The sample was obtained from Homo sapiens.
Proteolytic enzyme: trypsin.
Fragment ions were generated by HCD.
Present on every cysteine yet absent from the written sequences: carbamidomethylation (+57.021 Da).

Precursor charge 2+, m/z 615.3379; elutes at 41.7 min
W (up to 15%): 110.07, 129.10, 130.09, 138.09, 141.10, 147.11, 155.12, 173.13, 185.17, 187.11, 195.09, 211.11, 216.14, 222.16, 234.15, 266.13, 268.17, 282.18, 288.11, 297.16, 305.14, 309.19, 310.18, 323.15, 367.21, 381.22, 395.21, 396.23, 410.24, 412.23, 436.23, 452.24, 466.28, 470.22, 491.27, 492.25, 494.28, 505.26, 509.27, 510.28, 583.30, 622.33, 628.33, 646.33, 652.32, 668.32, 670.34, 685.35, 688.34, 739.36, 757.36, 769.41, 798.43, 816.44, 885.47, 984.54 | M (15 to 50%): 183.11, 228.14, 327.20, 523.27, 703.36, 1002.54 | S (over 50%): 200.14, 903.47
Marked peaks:
y1 +K: 147.11
y2 +S: 234.15
y3 +F: 381.22
y4 +Q: 509.27
y5 +H: 646.33
y6 +G: 703.36
y7 +L: 816.44
y8 +S: 903.47
y8^2: 452.24
y9 +V: 1002.54
b2 +NL: 228.14
b3 +V: 327.20
y1-18: 129.10
y1-17: 130.09
y2-18: 216.14
y4-18: 491.27
y4-17: 492.25
y5-18: 628.33
y6-18: 685.35
y7-18: 798.43
y8-18: 885.47
y9-18: 984.54
b2-17: 211.11
b3-18: 309.19
b3-17: 310.18
b4-18: 396.23
a2: 200.14
int(VS): 187.11
int(GH): 195.09
int(HQ): 266.13
int(GHQ): 323.15
int(SLGH): 395.21
int(LGHQ): 436.23
int(GHQF): 470.22
immonium H: 110.07
Peptide: NLVSLGHQFSK 99%
Chemical formula: C55H88N16O16 | Calculated monoisotopic mass: 1228.6564 Da | Cleavages seen: 9 of 10 | Protein's organism: Homo sapiens | Stretches of unproven order: N1-L2